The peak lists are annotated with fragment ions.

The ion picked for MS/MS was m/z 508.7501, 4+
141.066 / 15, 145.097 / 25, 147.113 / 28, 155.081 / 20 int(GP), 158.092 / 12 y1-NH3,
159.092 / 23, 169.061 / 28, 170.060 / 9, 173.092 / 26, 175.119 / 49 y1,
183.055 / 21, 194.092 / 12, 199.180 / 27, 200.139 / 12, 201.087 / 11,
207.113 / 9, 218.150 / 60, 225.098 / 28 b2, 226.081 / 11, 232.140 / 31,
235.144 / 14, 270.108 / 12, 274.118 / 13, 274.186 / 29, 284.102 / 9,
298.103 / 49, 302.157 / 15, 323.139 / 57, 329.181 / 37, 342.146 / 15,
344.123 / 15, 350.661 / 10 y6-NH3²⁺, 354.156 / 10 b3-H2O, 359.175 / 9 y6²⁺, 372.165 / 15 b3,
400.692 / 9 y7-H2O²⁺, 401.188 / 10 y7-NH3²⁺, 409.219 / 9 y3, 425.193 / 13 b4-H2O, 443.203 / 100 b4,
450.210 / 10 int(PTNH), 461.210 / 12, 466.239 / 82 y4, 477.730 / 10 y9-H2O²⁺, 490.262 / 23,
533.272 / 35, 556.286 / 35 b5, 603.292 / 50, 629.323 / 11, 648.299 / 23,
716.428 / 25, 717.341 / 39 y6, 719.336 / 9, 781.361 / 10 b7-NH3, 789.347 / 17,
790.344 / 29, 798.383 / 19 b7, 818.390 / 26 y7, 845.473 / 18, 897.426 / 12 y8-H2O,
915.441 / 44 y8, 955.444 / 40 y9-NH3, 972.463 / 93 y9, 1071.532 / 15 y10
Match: HSFALNQYVGPTNHGAYR (0.99)
PTMs: none | Calculated monoisotopic mass: 2030.9711 Da | Mass error: +0.1 ppm | Matched intensity: 46% | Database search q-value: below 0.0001 | Protein: pyridoxal kinase (pdxK, A0A0B6AL87) | Residues: 249-266 | Taxon: Priestia megaterium | Measured neutral mass: 2030.971 Da

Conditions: The analysed material came from Priestia megaterium NBRC 15308 = ATCC 14581. Sample conditions: strain: NBRC 15308 (ATCC 14581). Digestion protease: trypsin. What were the spectra measured on? Q Exactive.